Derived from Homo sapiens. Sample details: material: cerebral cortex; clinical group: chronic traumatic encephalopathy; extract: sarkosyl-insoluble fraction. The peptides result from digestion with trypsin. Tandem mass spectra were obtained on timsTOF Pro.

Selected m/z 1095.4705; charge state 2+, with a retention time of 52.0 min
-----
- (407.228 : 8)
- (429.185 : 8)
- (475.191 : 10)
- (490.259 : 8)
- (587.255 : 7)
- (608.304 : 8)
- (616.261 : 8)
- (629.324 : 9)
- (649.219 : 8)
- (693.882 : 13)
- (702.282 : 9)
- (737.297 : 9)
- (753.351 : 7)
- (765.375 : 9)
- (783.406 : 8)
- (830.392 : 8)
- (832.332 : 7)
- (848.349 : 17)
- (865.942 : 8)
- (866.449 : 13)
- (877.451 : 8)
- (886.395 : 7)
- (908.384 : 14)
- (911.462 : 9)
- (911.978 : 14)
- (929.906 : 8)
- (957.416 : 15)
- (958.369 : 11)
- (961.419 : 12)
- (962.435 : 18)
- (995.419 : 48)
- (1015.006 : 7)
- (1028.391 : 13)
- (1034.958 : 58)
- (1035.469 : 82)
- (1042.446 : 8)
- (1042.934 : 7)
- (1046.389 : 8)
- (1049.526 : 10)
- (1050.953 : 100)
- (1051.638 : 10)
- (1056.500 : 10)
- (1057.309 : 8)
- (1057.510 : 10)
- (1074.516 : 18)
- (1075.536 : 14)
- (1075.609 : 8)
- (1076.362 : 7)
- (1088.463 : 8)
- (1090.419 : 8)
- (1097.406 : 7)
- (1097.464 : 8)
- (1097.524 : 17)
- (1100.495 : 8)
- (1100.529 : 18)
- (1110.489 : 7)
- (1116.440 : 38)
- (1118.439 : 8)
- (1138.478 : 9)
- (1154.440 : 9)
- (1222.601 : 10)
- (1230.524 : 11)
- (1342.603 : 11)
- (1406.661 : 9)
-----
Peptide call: MTVDESGQLISC[+71.0371]SM[+31.9898]DDTVR
Conf.: outside chance, 35%
Competing matches: none in contention
What each peak is:
-----
- (407.228 : 8) = unassigned
- (429.185 : 8) = b4-18
- (475.191 : 10) = unassigned
- (490.259 : 8) = y4
- (587.255 : 7) = unassigned
- (608.304 : 8) = unassigned
- (616.261 : 8) = unassigned
- (629.324 : 9) = unassigned
- (649.219 : 8) = unassigned
- (693.882 : 13) = unassigned
- (702.282 : 9) = b7-18
- (737.297 : 9) = unassigned
- (753.351 : 7) = unassigned
- (765.375 : 9) = unassigned
- (783.406 : 8) = unassigned
- (830.392 : 8) = unassigned
- (832.332 : 7) = unassigned
- (848.349 : 17) = b8
- (865.942 : 8) = unassigned
- (866.449 : 13) = unassigned
- (877.451 : 8) = unassigned
- (886.395 : 7) = unassigned
- (908.384 : 14) = unassigned
- (911.462 : 9) = unassigned
- (911.978 : 14) = unassigned
- (929.906 : 8) = y16(2+)
- (957.416 : 15) = unassigned
- (958.369 : 11) = unassigned
- (961.419 : 12) = b9
- (962.435 : 18) = unassigned
- (995.419 : 48) = unassigned
- (1015.006 : 7) = unassigned
- (1028.391 : 13) = unassigned
- (1034.958 : 58) = unassigned
- (1035.469 : 82) = unassigned
- (1042.446 : 8) = unassigned
- (1042.934 : 7) = unassigned
- (1046.389 : 8) = unassigned
- (1049.526 : 10) = unassigned
- (1050.953 : 100) = unassigned
- (1051.638 : 10) = unassigned
- (1056.500 : 10) = b10-18
- (1057.309 : 8) = unassigned
- (1057.510 : 10) = b10-18 13C
- (1074.516 : 18) = b10
- (1075.536 : 14) = unassigned
- (1075.609 : 8) = unassigned
- (1076.362 : 7) = unassigned
- (1088.463 : 8) = unassigned
- (1090.419 : 8) = unassigned
- (1097.406 : 7) = unassigned
- (1097.464 : 8) = unassigned
- (1097.524 : 17) = unassigned
- (1100.495 : 8) = unassigned
- (1100.529 : 18) = unassigned
- (1110.489 : 7) = unassigned
- (1116.440 : 38) = y9
- (1118.439 : 8) = unassigned
- (1138.478 : 9) = unassigned
- (1154.440 : 9) = unassigned
- (1222.601 : 10) = unassigned
- (1230.524 : 11) = unassigned
- (1342.603 : 11) = y11
- (1406.661 : 9) = unassigned
-----